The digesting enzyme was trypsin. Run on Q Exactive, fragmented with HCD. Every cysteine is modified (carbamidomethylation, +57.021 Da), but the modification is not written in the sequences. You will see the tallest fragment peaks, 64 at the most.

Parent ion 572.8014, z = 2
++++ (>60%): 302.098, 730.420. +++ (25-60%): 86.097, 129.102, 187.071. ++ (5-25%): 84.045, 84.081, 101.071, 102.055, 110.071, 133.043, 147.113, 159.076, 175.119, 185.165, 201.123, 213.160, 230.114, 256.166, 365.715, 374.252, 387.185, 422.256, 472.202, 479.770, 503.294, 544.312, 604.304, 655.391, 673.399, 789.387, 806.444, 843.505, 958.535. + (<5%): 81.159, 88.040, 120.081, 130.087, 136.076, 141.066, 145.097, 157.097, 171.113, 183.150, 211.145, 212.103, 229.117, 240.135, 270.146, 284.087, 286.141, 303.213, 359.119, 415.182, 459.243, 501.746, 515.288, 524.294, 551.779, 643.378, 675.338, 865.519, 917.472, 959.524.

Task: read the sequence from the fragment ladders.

For the precursor at m/z 572.8014 in charge state 2+, the neutral mass is 1143.588 Da.

The y series goes from the C-terminus, and its starting value is water plus a proton (19.018):
y1 175.119: +156.101 = R
y2 303.213: +128.094 = K
y3 374.252: +71.039 = A
y4 503.294: +129.042 = E
y6 673.399: +170.105 = a gap, perhaps A + V, or G + L/I
y7 730.420: +57.021 = G
y8 843.505: +113.085 = L/I
y9 958.535: +115.030 = D
Last y ion to whole peptide (MH+): 186.06 = a gap, perhaps W, or A + D, or E + G

b ladder from the N-terminus, baseline proton = 1.007:
b? 187.071: +186.064 = a gap, perhaps W, or A + D, or E + G
b? 302.098: +115.027 = D
b? 415.182: +113.084 = L/I
b? 472.202: +57.020 = G

These singly charged ions give only part of the sequence: <gap 186.064>DLG<gap 170.105>EAKR. Each L may be isoleucine.

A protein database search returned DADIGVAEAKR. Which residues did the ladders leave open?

DA accounts for the 186.064 gap (calc. 186.064).
VA accounts for the 170.105 gap (calc. 170.106).
Calculated mass 1143.588 Da; observed 1143.588 Da.

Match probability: 99%
Annotation: 84.045 E-H2O immonium, 84.081 K-NH3 immonium, 86.097 L/I immonium, 88.040 a1, 102.055 E immonium, 129.102 int GV-CO, 157.097 int GV, 159.076 a2, 171.113 int IG, 175.119 y1, 187.071 b2, 201.123 int DI-CO, 229.117 int DI, 284.087 b3-H2O, 286.141 int DIG, 302.098 b3, 303.213 y2, 365.715 y7++, 374.252 y3, 387.185 a4, 415.182 b4, 422.256 y8++, 472.202 b5, 479.770 y9++, 503.294 y4, 515.288 y10++, 655.391 y6-H2O, 673.399 y6, 730.420 y7, 843.505 y8, 958.535 y9